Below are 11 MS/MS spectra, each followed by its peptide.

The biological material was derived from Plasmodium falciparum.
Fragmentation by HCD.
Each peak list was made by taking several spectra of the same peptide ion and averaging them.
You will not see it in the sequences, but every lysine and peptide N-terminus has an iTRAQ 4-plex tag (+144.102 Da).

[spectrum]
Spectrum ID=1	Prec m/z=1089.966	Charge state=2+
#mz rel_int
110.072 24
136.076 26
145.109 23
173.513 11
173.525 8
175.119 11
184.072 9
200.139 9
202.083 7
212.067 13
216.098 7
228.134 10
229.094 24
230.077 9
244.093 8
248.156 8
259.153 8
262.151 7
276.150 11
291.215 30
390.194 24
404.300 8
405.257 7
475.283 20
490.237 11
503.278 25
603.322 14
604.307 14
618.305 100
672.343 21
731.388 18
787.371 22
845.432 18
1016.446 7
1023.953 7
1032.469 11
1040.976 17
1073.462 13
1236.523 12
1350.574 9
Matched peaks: immonium Y = 136.076; cleaved tag = 145.109; y1 = 175.119; int(NS-H2O) = 184.072; int(NL-CO) = 200.139; int(NS) = 202.083; int(NL) = 228.134; int(NN) = 229.094; int(ND) = 230.077; a1 = 248.156; y2 = 262.151; b1 = 276.150; b2 = 390.194; a3 = 475.283; y4 = 490.237; b3 = 503.278; y5 = 603.322; b4 = 618.305; y6-H3PO4 = 672.343; b5 = 731.388; y7-H3PO4 = 787.371; b6 = 845.432; y9-H3PO4 = 1016.446; precursor-H3PO4(2+) = 1040.976; y10-H3PO4 = 1073.462; y11-H3PO4 = 1236.523; y12-H3PO4 = 1350.574
Likeliest peptide: MNLDLNYGNDDS(+79.97)LNNSR
Assignment confidence: 99%
Cleavages seen: 10 of 16

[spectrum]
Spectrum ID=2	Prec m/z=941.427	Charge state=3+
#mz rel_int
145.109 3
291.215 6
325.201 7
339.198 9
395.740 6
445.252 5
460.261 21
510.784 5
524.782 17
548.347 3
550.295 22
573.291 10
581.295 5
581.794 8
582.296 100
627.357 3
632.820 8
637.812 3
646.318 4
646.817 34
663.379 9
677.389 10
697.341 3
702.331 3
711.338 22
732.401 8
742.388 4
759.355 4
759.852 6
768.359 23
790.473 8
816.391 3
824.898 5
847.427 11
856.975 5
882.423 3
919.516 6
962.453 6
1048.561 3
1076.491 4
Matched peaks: cleaved tag = 145.109; b3(2+) = 339.198; b4(2+) = 395.740; int(KGD) = 445.252; b5(2+) = 460.261; b6(2+) = 524.782; b2 = 548.347; y4 = 550.295; b7-H2O(2+) = 573.291; b7(2+) = 582.296; b8-H2O(2+) = 637.812; b8(2+) = 646.817; y5 = 663.379; b3 = 677.389; b9-H2O(2+) = 702.331; b9(2+) = 711.338; y6-H3PO4 = 732.401; b10-H2O(2+) = 759.355; b10-NH3(2+) = 759.852; b10(2+) = 768.359; b4 = 790.473; b11-NH3(2+) = 816.391; b11(2+) = 824.898; y7-H3PO4 = 847.427; b5 = 919.516; y8-H3PO4 = 962.453; b6 = 1048.561; y9-H3PO4 = 1076.491
Likeliest peptide: MKELEEDEENLNDDS(+79.97)LKGDS
Assignment confidence: 85%
Also possible: MKELEEDEENLNDDSLKGDS(+79.97) 10%
Same sequence; the site is what is uncertain.
Cleavages seen: 12 of 19

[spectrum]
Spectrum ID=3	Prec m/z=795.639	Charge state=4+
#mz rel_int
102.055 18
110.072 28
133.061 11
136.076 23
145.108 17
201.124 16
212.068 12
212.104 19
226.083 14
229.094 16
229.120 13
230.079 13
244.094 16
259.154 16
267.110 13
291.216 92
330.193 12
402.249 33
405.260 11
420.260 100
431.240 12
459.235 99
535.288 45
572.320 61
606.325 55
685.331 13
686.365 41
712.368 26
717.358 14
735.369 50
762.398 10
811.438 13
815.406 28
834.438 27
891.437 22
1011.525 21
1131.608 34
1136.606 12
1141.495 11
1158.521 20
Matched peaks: immonium E = 102.055; immonium H = 110.072; cleaved tag = 145.108; int(SI) = 201.124; int(PN) = 212.104; int(NE-H2O) = 226.083; int(NN) = 229.094; int(VE) = 229.120; int(ND) = 230.079; int(NE) = 244.094; b1 = 259.154; int(HE) = 267.110; y1 = 291.216; b2 = 330.193; y2-H2O = 402.249; y2 = 420.260; a3 = 431.240; b3 = 459.235; y3 = 535.288; b4 = 572.320; y4 = 606.325; b5 = 686.365; y5-H2O = 717.358; y5 = 735.369; b6 = 815.406; y6 = 834.438; y17(2+) = 1011.525; y9 = 1131.608; b9-NH3 = 1141.495; b9 = 1158.521
Likeliest peptide: NAEINENNDPNTQLAHEPSIVEADEK
Assignment confidence: 99%
Cleavages seen: 14 of 25

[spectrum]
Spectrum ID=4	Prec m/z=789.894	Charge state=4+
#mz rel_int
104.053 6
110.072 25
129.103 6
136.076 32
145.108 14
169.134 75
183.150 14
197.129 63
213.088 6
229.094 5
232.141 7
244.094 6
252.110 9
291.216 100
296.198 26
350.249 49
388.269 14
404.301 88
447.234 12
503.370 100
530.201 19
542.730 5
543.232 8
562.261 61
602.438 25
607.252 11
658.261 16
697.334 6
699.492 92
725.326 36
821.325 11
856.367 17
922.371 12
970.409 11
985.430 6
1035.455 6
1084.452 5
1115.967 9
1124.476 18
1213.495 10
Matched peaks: immonium M = 104.053; immonium H = 110.072; immonium Y = 136.076; cleaved tag = 145.108; int(PV-CO) = 169.134; int(PV) = 197.129; int(DP) = 213.088; int(NN) = 229.094; b1 = 232.141; int(QD) = 244.094; int(HN) = 252.110; y1 = 291.216; int(PVV) = 296.198; y5(2+) = 350.249; y2 = 404.301; b3 = 447.234; y3 = 503.370; int(HNYD) = 530.201; b4 = 562.261; y4 = 602.438; a5 = 697.334; y5 = 699.492; b5 = 725.326; b6 = 856.367; b7 = 970.409; b16(2+) = 985.430; b8 = 1084.452; b18-NH3(2+) = 1115.967; b18(2+) = 1124.476; b9 = 1213.495
Likeliest peptide: SSQDYMNNELTYGAHNYDPIPVVLK
Assignment confidence: 99%
Cleavages seen: 15 of 24

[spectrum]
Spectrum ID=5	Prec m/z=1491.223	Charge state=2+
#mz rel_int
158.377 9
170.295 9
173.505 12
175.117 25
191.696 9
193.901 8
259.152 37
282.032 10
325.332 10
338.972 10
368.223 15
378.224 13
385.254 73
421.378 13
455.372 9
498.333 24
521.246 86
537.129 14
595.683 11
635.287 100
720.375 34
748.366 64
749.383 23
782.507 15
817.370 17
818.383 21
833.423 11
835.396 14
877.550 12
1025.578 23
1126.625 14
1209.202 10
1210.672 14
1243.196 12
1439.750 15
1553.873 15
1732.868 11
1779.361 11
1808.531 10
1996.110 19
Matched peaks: y1 = 175.117; b1 = 259.152; y3-NH3 = 368.223; a2 = 378.224; y3 = 385.254; y4 = 498.333; b3 = 521.246; b4 = 635.287; a5 = 720.375; b5 = 748.366; y7 = 782.507; b6-H2O = 817.370; b6-NH3 = 818.383; b6 = 835.396; y9 = 1025.578; y10 = 1126.625; y13-CH4SO = 1439.750
Likeliest peptide: NFDNLSNSNSQITEM(+15.99)TNEQGVIPLR
Assignment confidence: 90%
Cleavages seen: 11 of 24

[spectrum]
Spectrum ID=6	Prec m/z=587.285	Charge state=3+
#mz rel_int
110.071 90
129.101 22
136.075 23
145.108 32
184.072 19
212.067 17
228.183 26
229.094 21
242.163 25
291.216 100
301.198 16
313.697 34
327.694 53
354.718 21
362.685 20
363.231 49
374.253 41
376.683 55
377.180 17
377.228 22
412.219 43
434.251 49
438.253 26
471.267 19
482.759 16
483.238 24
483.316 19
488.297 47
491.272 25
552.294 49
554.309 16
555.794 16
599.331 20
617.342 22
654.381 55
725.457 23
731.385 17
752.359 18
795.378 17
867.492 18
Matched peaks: cleaved tag = 145.108; int(NN) = 229.094; b3-H3PO4(2+) = 242.163; y1 = 291.216; b5-H3PO4(2+) = 327.694; y2-CH4SO = 374.253; b5(2+) = 376.683; b5(2+) isotope = 377.180; b6-H3PO4(2+) = 377.228; b7-H3PO4(2+) = 434.251; y2 = 438.253; b7(2+) = 483.238; b3-H3PO4 = 483.316; y3-CH4SO = 488.297; b8-H3PO4(2+) = 491.272; y3 = 552.294; b9-H3PO4(2+) = 555.794; y4-CH4SO = 617.342; b5-H3PO4 = 654.381; y5-CH4SO = 731.385; b5 = 752.359; y5 = 795.378; b7-H3PO4 = 867.492
Likeliest peptide: RLS(+79.97)GNVNNENM(+15.99)K
Assignment confidence: 99%
Cleavages seen: 5 of 11

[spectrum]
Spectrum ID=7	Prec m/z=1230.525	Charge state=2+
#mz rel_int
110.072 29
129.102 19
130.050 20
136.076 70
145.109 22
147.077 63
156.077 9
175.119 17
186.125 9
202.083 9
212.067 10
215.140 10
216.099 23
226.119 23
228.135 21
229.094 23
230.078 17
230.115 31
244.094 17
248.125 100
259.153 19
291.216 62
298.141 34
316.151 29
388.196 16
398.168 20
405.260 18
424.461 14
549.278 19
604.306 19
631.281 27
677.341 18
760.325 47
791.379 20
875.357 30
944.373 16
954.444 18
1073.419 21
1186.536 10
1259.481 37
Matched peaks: y1-NH3 = 130.050; cleaved tag = 145.109; y1 = 147.077; int(LT) = 215.140; int(TN) = 216.099; y2-H2O = 230.115; int(EN) = 244.094; y2 = 248.125; b1 = 259.153; int(DSI-H2O) = 298.141; int(DSI) = 316.151; b2 = 388.196; b4 = 631.281; b5 = 760.325; b6 = 875.357; b7-H3PO4 = 944.373; b8-H3PO4 = 1073.419; b10-H3PO4 = 1259.481
Likeliest peptide: NEENEDS(+79.97)EGELTNVDSIITQ
Assignment confidence: 95%
Cleavages seen: 7 of 19

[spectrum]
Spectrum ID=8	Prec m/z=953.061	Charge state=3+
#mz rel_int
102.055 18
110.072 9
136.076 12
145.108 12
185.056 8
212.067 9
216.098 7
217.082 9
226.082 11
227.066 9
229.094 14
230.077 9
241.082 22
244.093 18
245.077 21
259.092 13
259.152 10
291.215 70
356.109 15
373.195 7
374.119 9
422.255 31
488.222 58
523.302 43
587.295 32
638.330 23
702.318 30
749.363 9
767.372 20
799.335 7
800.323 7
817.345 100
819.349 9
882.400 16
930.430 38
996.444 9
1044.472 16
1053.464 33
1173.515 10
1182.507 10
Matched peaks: immonium E = 102.055; cleaved tag = 145.108; int(NE-CO) = 216.098; int(DT) = 217.082; int(NE-H2O) = 226.082; int(ED-H2O) = 227.066; int(ND) = 230.077; int(EE-H2O) = 241.082; int(NE) = 244.093; int(ED) = 245.077; int(EE) = 259.092; b1 = 259.152; y1 = 291.215; int(EED-H2O) = 356.109; b2 = 373.195; int(EED) = 374.119; y2 = 422.255; b3 = 488.222; y3 = 523.302; b4 = 587.295; y4 = 638.330; b5 = 702.318; y5-H2O = 749.363; y5 = 767.372; b6-H2O = 799.335; b6-NH3 = 800.323; b6 = 817.345; y6 = 882.400; b7 = 930.430; y7 = 996.444; b8 = 1044.472; y8 = 1053.464; b9 = 1173.515; y9 = 1182.507
Likeliest peptide: NNDVDDINEEEDEEGNDEDTMK
Assignment confidence: 99%
Cleavages seen: 18 of 21

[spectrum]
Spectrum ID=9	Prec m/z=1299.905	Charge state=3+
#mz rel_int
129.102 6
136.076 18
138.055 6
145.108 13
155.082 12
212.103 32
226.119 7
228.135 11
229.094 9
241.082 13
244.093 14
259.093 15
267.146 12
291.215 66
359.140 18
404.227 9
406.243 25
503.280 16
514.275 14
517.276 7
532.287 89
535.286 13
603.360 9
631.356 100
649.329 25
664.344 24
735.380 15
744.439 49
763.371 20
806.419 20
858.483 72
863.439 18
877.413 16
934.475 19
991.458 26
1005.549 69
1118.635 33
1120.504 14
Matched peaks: cleaved tag = 145.108; int(QV) = 228.135; int(NN) = 229.094; int(EE-H2O) = 241.082; int(NE) = 244.093; int(EE) = 259.093; y1 = 291.215; b3 = 404.227; y2 = 406.243; b4-H2O = 514.275; y3-H2O = 517.276; b4 = 532.287; y3 = 535.286; a5 = 603.360; b5 = 631.356; y4 = 649.329; b6 = 744.439; y5 = 763.371; b7 = 858.483; y6 = 877.413; y7 = 991.458; b8 = 1005.549; b9 = 1118.635; y8 = 1120.504
Likeliest peptide: SATQVLNFLVNGDDGGDGNEEEENEENNNNEDK
Assignment confidence: 90%
Cleavages seen: 15 of 32

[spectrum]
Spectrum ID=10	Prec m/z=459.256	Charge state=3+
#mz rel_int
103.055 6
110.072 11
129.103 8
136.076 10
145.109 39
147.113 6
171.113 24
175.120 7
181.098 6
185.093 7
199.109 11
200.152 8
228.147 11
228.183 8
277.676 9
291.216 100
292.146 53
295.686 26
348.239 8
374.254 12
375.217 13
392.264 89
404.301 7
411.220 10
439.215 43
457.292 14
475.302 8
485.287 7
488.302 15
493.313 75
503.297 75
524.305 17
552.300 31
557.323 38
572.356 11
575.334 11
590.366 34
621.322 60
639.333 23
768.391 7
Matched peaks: cleaved tag = 145.109; int(PT-CO) = 171.113; int(PT-H2O) = 181.098; int(PT) = 199.109; y1 = 291.216; b1 = 292.146; y4(2+) = 295.686; y2-H2O = 374.254; b2-CH4SO = 375.217; y2 = 392.264; a2 = 411.220; b2 = 439.215; y3-H2O = 475.302; b3-CH4SO = 488.302; y3 = 493.313; a3 = 524.305; b3 = 552.300; y4-H2O = 572.356; b4-CH4SO = 575.334; y4 = 590.366; b4-H2O = 621.322; b4 = 639.333; b5-H2O = 768.391
Likeliest peptide: M(+15.99)FLSFPTTK
Assignment confidence: 99%
Cleavages seen: 8 of 8

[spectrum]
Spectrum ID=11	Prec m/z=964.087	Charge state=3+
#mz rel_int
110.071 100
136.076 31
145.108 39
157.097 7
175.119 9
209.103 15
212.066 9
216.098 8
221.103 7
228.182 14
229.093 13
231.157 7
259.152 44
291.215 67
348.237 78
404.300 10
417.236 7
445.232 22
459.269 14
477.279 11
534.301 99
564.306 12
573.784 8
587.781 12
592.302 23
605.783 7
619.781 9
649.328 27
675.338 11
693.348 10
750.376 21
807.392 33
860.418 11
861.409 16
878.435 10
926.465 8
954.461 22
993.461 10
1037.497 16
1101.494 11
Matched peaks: immonium H = 110.071; cleaved tag = 145.108; int(HA) = 209.103; int(TN) = 216.098; a1 = 231.157; b1 = 259.152; y1 = 291.215; y2 = 348.237; a2 = 417.236; b2 = 445.232; y3-H2O = 459.269; y3 = 477.279; y4 = 534.301; a3 = 564.306; b3 = 592.302; b8(2+) = 619.781; y5 = 649.328; b4-H2O = 675.338; b4 = 693.348; y6 = 750.376; b5 = 807.392; y7-H2O = 860.418; y7-NH3 = 861.409; y7 = 878.435; a6 = 926.465; b6 = 954.461; y8 = 993.461; b7-CH4SO = 1037.497; b7 = 1101.494
Likeliest peptide: NWFTNFM(+15.99)HAQTEDDDQTDGEGK
Assignment confidence: 99%
Cleavages seen: 16 of 21